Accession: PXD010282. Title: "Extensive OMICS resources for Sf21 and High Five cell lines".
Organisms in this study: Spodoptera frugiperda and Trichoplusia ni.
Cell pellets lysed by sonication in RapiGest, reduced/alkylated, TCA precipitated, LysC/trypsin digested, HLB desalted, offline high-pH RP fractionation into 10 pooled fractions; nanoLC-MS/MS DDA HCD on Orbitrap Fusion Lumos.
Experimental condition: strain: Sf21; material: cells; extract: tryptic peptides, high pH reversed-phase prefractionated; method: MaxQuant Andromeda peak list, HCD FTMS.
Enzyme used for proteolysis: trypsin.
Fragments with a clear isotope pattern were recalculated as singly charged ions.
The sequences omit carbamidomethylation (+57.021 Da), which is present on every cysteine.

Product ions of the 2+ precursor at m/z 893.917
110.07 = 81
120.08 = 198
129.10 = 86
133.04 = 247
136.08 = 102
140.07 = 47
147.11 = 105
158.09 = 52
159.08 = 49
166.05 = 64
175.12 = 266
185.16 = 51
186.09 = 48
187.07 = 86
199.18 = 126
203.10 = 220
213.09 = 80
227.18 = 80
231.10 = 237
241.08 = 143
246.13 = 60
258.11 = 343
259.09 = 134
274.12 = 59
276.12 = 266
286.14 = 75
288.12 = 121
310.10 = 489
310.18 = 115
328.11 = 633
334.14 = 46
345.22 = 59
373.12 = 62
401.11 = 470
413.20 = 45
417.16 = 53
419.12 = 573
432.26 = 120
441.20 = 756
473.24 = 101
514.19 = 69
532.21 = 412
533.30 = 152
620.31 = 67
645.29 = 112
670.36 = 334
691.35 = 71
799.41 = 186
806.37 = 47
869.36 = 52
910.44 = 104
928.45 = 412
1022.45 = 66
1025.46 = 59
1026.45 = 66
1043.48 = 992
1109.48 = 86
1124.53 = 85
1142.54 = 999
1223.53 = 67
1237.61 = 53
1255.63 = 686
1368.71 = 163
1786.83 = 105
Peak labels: y1 (175.12) | y3 (345.22) | y4 (432.26) | y5 (533.30) | y6 (670.36) | y7 (799.41) | y8 (928.45) | y9 (1043.48) | y10 (1142.54) | y11 (1255.63) | y12 (1368.71) | b2 (259.09) | b3 (419.12) | b4 (532.21) | b5 (645.29) | y1-NH3 (158.09) | y8-H2O (910.44) | y9-H2O (1025.46) | y9-NH3 (1026.45) | y10-H2O (1124.53) | y11-H2O (1237.61) | b2-H2O (241.08) | b3-H2O (401.11) | b4-H2O (514.19) | a2 (231.10) | p (1786.83) | internal SA (159.08) | internal LL-CO (199.18) | internal LL (227.18) | internal CL-CO (246.13) | internal CL (274.12) | H immonium (110.07) | C(cam) immonium (133.04)
Peptide: (+27.99)-ETCLLVDEEHTSAVR
How sure: very likely, 90%
Cleavages seen: 12 of 14; Precursor neutral mass: 1785.819 Da; Residues whose order the peaks leave open: E1-T2, A13-V14